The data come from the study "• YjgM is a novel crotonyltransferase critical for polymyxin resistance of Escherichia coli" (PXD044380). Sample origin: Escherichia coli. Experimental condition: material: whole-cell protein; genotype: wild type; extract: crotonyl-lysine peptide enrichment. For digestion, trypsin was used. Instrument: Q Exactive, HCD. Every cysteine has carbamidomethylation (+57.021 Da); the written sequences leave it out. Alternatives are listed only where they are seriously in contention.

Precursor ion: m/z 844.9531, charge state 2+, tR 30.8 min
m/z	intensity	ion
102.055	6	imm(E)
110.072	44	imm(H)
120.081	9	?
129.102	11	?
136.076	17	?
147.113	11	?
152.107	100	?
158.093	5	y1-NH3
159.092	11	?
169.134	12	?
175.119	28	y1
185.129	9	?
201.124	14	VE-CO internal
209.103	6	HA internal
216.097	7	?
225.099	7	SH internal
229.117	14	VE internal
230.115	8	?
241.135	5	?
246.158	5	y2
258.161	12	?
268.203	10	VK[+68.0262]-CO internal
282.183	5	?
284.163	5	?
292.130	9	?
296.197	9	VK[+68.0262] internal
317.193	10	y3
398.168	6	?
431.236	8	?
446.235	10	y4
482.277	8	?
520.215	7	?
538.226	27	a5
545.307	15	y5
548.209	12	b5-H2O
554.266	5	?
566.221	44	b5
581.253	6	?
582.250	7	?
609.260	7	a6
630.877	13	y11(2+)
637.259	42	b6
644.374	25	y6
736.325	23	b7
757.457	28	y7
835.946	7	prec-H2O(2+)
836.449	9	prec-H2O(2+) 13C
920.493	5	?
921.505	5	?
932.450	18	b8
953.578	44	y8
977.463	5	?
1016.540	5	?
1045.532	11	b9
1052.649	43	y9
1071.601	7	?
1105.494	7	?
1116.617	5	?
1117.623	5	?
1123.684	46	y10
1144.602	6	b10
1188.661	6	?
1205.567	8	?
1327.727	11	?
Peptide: [-17.0265]-QTESHAVK[+68.0262]IVVEAAR (0.99)
Mods: cyclisation to pyroglutamate on the N-terminus and crotonylation on K8
Theoretical neutral mass: 1687.8893 Da
Error: +1.4 ppm
Protein's organism: Escherichia coli
Observed mass: 1687.892 Da